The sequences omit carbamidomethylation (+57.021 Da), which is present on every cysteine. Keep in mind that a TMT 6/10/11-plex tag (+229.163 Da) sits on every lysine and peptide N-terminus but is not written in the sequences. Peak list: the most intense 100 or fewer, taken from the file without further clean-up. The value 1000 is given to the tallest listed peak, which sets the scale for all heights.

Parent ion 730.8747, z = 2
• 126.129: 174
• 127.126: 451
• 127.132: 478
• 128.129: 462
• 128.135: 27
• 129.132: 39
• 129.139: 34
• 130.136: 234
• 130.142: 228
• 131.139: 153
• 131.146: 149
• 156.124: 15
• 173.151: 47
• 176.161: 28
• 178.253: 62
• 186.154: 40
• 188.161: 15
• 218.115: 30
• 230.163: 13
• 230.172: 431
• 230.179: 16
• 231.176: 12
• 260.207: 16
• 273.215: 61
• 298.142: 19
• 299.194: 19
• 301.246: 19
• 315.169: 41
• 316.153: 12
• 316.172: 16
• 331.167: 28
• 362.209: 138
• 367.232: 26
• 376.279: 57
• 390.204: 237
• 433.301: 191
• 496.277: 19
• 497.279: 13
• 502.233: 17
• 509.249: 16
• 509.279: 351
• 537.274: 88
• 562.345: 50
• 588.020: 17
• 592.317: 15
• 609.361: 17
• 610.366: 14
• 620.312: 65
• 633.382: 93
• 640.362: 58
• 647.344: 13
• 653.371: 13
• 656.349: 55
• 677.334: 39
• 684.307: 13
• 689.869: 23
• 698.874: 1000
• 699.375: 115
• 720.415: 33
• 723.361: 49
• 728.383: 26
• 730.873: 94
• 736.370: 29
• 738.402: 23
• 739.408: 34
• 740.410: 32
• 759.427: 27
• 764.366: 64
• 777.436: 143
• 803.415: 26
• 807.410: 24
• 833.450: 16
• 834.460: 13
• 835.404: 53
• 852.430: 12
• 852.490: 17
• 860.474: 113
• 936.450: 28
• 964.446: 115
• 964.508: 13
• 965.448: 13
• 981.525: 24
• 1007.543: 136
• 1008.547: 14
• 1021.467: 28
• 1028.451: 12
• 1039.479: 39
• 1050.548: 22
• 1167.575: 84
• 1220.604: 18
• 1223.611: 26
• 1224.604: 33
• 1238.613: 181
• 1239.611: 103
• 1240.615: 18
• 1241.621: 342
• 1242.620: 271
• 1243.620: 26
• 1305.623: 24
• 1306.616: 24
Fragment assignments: 376.28: y1 +K, 433.30: y2 +G, 562.35: y3 +E, 633.38: y4 +A, 720.42: y5 +S, 777.44: y6 +G, 390.20: b1 +C, 537.27: b2 +F, 684.31: b3 +M[+15.9949], 1028.45: b7, 759.43: y6-H2O, 860.47: y7-CH4SO, 1007.54: y8-CH4SO, 620.31: b3-CH4SO, 677.33: b4-CH4SO, 764.37: b5-CH4SO, 835.40: b6-CH4SO, 964.45: b7-CH4SO, 1021.47: b8-CH4SO, 362.21: a1, 509.28: a2, 698.87: precursor-CH4SO 2+, 730.87: precursor 2+, 230.17: tag ion, 126.13: reporter, 127.13: reporter, 127.13: reporter, 128.13: reporter, 128.14: reporter, 129.13: reporter, 129.14: reporter, 130.14: reporter, 130.14: reporter, 131.14: reporter, 131.15: reporter, 231.18: tag ion isotope, 699.38: precursor-CH4SO 2+ isotope, 965.45: b7-CH4SO isotope, 1008.55: y8-CH4SO isotope
First choice: CFM[+15.9949]GSAEGK
Estimated confidence: 0.99
Mods: oxidation on M3
Monoisotopic mass: 1459.7205 Da
Precursor mass error: +9.8 ppm
Matched intensity: 72%
Bond coverage: 8 of 8
Taxon: Desulfitobacterium hafniense
Precursor neutral mass: 1459.735 Da

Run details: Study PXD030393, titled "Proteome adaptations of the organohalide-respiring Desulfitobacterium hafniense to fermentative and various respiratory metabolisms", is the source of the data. The sample under study is from Desulfitobacterium hafniense DCB-2. Recorded for this sample: strain: DCB-2; material: cells; extract: OFF-Gel peptide fraction; fraction: 05. The enzyme used for digestion was trypsin. Instrument: Orbitrap Fusion Lumos; fragmentation: HCD.